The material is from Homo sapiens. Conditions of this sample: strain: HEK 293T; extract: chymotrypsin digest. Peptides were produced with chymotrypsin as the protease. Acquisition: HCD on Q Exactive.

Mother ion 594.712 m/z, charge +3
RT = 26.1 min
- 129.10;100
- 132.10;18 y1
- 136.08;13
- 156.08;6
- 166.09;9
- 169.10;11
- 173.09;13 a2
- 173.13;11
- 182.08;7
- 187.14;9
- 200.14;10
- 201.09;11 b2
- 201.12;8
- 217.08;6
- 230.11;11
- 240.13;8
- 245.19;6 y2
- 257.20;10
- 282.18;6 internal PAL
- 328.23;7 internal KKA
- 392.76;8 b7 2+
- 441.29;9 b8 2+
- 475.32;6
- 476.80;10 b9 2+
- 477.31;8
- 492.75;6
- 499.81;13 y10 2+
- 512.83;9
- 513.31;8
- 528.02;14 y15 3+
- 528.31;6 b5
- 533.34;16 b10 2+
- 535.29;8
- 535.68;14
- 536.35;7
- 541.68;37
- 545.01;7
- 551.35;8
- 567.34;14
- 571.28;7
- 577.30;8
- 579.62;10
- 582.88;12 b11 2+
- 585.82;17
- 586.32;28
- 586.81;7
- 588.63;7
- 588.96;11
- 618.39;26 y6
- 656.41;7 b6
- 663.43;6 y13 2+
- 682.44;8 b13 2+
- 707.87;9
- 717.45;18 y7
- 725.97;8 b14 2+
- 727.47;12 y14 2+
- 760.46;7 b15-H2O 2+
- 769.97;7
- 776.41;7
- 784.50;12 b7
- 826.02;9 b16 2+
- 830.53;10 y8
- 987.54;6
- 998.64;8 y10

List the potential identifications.
AEKKAKKPALVAKSSIL
Chance of being right: 0.99